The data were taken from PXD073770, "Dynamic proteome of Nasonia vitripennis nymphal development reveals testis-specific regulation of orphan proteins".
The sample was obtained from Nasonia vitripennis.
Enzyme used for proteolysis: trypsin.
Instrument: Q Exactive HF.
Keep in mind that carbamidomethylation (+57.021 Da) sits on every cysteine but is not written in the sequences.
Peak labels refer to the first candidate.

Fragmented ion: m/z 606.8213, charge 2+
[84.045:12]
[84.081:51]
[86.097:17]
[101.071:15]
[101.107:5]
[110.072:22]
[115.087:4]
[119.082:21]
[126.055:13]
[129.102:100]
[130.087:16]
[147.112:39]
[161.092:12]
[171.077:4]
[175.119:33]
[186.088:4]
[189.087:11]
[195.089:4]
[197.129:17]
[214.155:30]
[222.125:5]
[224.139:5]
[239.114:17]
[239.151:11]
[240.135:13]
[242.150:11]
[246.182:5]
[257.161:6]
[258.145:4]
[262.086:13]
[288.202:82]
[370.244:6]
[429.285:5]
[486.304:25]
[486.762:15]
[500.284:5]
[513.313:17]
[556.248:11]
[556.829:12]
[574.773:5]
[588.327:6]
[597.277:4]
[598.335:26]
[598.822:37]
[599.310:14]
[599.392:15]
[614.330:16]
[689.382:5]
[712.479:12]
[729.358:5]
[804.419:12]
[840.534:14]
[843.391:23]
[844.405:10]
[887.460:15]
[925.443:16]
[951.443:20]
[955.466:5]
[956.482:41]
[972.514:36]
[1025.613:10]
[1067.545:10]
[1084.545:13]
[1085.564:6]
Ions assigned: imm Q-NH3 at 84.045, imm K-NH3 at 84.081, imm L/I at 86.097, imm Q at 101.071, a1 at 101.107, y1 at 175.119, b2-H2O at 239.151, b2-NH3 at 240.135, b2 at 257.161, y2 at 288.202, b3 at 370.244, y4 at 500.284, b5 at 599.310, y5 at 614.330, y6 at 729.358, y7 at 843.391, b8 at 925.443, y8 at 956.482, y9 at 1084.545
Putative IDs: {"KQINDNPDLR": "confident"}
Modifications: none
Calculated monoisotopic mass: 1211.6258 Da
Precursor mass error: +1.8 ppm
Matched intensity: 36%
Backbone bonds with an ion: 8 of 9
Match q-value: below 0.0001
Source protein: Soluble NSF attachment protein (A0A7M7QDW3)
Location: 282-291
Taxon: Nasonia vitripennis
Precursor neutral mass: 1211.628 Da
Residues the ladder does not order: P7-D8
Probable co-eluting peptide: TSGQQILGPGKK [z=2] - y1 at 147.112, b2 at 189.087, y4 at 429.285, y5 at 486.304, y6 at 599.392, y8 at 840.534, y10 at 1025.613